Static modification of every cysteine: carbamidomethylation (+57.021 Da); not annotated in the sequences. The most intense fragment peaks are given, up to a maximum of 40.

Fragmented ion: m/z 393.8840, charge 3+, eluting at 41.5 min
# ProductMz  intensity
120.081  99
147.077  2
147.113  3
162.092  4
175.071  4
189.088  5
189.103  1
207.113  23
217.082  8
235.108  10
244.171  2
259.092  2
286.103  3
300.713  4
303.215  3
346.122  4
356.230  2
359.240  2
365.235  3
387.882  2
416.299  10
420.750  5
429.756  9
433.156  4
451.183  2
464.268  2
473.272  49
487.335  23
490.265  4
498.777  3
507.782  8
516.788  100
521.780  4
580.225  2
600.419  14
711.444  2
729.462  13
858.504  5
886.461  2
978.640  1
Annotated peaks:
147.11	y1+
303.22	y2+
416.30	y3+
487.34	y4+
244.17	y4++
600.42	y5+
300.71	y5++
729.46	y6+
365.24	y6++
858.50	y7+
429.76	y7++
473.27	y8++
516.79	y9++
235.11	b2+
451.18	b4+
580.23	b5+
711.44	y6-H2O+
356.23	y6-H2O++
420.75	y7-H2O++
464.27	y8-H2O++
507.78	y9-H2O++
207.11	a2+
387.88	p-H2O+++
147.08	internal SS-CO
175.07	internal SS
189.09	internal SE-CO
217.08	internal SE
259.09	internal EE
346.12	internal SEE
433.16	internal SSEE
120.08	imm(F)
Suggested sequence: FSSEELALRK
Estimated confidence: confident, 99%
Runners-up: none
Elemental formula: C52H86N14O17
Intensity explained: 94%
Backbone bonds with an ion: 9 of 9
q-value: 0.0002
Residues the ladder does not order: none

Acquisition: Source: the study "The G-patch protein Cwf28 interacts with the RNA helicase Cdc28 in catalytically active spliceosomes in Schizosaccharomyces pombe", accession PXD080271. The origin of the sample is Schizosaccharomyces pombe. Sample details: strain: h- cwf28-TAP::KanMX4; genotype: Cwf28 C-terminally TAP-tagged; material: tandem affinity purification eluate from cells; treatment: bait: Cwf28-TAP; medium: YE + 5S, 32 °C; extract: tandem affinity purification, tryptic digest. For digestion, trypsin was used. Precursors were fragmented using HCD; instrument: LTQ Orbitrap Elite.